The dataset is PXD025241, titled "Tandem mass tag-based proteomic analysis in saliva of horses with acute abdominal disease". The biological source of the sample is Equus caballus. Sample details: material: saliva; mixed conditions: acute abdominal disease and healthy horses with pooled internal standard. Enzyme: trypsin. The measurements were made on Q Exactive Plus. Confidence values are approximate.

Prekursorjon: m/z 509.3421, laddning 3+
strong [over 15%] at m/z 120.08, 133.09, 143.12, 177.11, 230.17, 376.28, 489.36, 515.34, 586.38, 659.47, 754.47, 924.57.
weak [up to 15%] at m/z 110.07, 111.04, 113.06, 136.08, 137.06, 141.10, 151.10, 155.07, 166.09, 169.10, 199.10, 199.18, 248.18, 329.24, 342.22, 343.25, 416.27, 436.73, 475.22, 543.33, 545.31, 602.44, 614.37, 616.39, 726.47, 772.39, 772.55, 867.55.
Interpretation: (+229.16)-VSVAPALGLIK(+229.16)
How sure: 0.99
Runners-up: none
Modifications: a TMT 6/10/11-plex tag on the N-terminus and a TMT 6/10/11-plex tag on K11
Formula: C66[13C]8H130N14[15N]2O17
Monoisotopic mass: 1525.0009 Da
Precursor error: +2.3 ppm
Intensity explained: 62%
Cleavages seen: 9 of 10
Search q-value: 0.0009
Protein: Jacalin-type lectin domain-containing protein (A0A3Q2I8J7)
Residues the ladder does not order: P5-A6
Ion assignments: int. AP-CO = 141.10, int. AP = 169.10, whole tag = 230.17, b1 = 329.24, y1 = 376.28, b2 = 416.27, y2 = 489.36, b3 = 515.34, b4 = 586.38, y3 = 602.44, y4 = 659.47, a6 = 726.47, b6 = 754.47, y5 = 772.55, b7 = 867.55, b8 = 924.57